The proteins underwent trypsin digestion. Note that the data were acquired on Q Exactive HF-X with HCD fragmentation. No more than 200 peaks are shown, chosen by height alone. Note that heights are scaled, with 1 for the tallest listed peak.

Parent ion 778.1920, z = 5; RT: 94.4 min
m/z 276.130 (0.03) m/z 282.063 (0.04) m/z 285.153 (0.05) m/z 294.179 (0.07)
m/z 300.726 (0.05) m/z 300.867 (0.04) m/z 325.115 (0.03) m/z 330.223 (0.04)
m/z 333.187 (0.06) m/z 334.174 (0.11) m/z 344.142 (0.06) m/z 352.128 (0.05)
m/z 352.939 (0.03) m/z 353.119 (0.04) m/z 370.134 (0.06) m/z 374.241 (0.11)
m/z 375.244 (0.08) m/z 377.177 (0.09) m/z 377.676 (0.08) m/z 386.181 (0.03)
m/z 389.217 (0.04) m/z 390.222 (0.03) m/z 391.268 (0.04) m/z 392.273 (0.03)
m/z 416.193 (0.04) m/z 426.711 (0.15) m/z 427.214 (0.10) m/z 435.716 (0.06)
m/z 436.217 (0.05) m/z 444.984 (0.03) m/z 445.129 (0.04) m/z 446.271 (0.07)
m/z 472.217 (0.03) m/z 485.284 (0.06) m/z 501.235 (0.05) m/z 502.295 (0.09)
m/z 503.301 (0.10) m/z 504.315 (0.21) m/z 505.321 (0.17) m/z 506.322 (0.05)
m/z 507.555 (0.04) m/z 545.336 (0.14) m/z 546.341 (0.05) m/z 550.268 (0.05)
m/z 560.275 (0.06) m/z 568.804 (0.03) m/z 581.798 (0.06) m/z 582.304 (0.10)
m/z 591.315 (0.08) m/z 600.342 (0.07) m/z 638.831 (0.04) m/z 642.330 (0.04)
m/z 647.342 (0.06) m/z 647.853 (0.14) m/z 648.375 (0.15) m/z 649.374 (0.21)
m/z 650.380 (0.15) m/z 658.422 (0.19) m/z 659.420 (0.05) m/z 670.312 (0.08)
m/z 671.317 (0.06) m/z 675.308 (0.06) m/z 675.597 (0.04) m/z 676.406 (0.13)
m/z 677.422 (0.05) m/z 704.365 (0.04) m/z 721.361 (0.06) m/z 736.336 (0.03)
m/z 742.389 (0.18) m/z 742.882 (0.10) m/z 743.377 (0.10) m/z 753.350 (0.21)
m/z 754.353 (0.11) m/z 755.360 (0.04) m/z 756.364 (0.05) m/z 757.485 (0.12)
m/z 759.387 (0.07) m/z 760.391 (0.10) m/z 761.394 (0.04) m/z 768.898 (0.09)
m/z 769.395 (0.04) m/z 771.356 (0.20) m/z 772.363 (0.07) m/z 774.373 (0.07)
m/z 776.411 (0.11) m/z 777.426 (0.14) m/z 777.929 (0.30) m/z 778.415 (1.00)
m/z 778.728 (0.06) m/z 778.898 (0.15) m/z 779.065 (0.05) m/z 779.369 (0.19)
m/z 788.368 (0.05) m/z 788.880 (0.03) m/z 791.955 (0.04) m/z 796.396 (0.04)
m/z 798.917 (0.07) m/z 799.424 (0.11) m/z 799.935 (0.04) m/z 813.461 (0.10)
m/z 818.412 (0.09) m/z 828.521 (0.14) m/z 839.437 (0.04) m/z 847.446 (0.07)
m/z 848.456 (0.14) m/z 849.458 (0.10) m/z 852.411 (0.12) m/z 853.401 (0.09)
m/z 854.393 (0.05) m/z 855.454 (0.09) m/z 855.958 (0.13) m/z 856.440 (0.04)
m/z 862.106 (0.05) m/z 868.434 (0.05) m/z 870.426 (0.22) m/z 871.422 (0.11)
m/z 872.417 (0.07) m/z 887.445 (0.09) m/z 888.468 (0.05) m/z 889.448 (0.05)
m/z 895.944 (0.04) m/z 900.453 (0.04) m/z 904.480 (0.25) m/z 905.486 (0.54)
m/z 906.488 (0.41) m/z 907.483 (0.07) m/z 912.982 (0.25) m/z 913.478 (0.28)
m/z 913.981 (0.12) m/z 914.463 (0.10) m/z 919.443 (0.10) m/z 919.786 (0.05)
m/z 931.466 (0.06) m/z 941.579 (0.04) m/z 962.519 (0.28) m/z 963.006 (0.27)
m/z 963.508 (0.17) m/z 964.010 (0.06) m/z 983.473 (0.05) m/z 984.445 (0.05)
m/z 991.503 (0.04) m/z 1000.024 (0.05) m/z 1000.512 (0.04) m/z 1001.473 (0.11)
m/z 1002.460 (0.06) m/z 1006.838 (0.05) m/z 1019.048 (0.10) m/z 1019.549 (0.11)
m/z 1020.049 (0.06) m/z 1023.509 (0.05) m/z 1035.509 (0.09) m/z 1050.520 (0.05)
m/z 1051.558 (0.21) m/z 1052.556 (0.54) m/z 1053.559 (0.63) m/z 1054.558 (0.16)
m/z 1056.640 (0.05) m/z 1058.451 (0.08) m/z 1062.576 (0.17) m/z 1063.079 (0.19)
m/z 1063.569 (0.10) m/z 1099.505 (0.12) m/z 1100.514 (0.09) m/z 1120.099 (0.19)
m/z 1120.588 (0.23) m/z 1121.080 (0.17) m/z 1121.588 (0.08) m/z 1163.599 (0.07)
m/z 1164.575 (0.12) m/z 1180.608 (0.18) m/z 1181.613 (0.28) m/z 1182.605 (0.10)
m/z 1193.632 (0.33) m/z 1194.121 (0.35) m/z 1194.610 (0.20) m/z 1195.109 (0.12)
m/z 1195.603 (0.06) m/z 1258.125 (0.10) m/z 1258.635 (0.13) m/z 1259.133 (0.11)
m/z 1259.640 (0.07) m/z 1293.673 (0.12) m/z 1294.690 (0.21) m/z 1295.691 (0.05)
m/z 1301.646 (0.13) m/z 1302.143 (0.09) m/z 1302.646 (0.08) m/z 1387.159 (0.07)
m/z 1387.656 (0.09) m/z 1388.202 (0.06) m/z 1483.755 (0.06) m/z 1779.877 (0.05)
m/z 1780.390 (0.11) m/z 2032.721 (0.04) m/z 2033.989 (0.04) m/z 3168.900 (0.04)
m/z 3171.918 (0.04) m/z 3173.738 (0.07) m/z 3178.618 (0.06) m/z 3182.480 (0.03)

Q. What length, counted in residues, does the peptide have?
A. Length: 33 residues.

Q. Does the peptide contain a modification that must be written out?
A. No, none.

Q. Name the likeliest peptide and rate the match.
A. VQQEGQTVMLGNSEFDSLVDLISYYEKHPLYRK (99%)

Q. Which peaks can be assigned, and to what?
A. [(285.153, "int LGN"), (416.193, "int MLGN"), (670.312, "b6"), (671.317, "b6 isotope"), (676.406, "y5"), (742.389, "y11++"), (753.350, "b7-H2O"), (754.353, "b7-H2O isotope"), (755.360, "b7-H2O 2nd isotope"), (771.356, "b7"), (772.363, "b7 isotope"), (798.917, "y12++"), (799.424, "y12++ isotope"), (813.461, "y6"), (852.411, "b8-H2O"), (853.401, "b8-NH3"), (855.454, "y13++"), (855.958, "y13++ isotope"), (870.426, "b8"), (871.422, "b8 isotope"), (904.480, "y14-NH3++"), (912.982, "y14++"), (913.478, "y14++ isotope"), (913.981, "y14++ 2nd isotope"), (941.579, "y7"), (962.519, "y15++"), (983.473, "b9-H2O"), (984.445, "b9-NH3"), (1001.473, "b9"), (1019.048, "y16++"), (1019.549, "y16++ isotope"), (1020.049, "y16++ 2nd isotope"), (1053.559, "y17-H2O++"), (1062.576, "y17++"), (1063.079, "y17++ isotope"), (1120.099, "y18++"), (1193.632, "y19++"), (1258.125, "y20++"), (1258.635, "y20++ isotope"), (1259.133, "y20++ 2nd isotope"), (1259.640, "y20++ 3rd isotope"), (1301.646, "y21++"), (1302.143, "y21++ isotope"), (1302.646, "y21++ 2nd isotope"), (1387.159, "y23++"), (1387.656, "y23++ isotope"), (1483.755, "y11")]
Probable second peptide in the scan: SFVPNM(ox)IGGASQADLAVLVISAR [z=3] - y3 333.187, b3 334.174, y4 446.271, y5 545.336, y6 658.422, y7 757.485, y8 828.521, y10 1056.640